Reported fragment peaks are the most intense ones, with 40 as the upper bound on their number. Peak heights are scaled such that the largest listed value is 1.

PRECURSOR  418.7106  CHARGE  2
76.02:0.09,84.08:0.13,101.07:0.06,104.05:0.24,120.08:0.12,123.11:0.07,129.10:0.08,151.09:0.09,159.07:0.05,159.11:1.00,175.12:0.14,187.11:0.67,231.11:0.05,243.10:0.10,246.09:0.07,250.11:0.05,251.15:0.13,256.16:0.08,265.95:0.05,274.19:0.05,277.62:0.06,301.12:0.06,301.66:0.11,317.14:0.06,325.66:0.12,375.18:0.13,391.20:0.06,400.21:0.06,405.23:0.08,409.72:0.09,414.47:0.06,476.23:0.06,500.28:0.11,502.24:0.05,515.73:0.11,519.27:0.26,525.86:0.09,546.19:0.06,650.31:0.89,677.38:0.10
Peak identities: {"104.05": "imm. M", "159.11": "a2", "175.12": "y1", "187.11": "b2", "246.09": "int(MN)", "274.19": "y2", "317.14": "y5-NH3(2+)", "325.66": "y5(2+)", "405.23": "y3", "502.24": "y4-NH3", "519.27": "y4", "650.31": "y5"}
ID: SVMNMVR
Conf.: 0.98
Formula: C33H61N11O10S2
Calculated monoisotopic mass: 835.4044 Da
Precursor mass error: +2.6 ppm
Source protein: Response to desiccation 29B protein (A0A6G8IRU5)
Neutral mass: 835.407 Da
Stretches of unproven order: S1-V2

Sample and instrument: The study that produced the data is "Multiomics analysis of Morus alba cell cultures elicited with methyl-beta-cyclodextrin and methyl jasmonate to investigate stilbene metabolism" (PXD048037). Sample: Morus alba. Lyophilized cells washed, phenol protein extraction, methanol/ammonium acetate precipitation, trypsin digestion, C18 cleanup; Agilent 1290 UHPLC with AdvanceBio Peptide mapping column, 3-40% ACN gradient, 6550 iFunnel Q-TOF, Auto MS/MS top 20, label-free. Protein cleavage by trypsin. The peptide ions were fragmented by CID; the mass spectrometer was 6550 iFunnel Q-TOF LC/MS.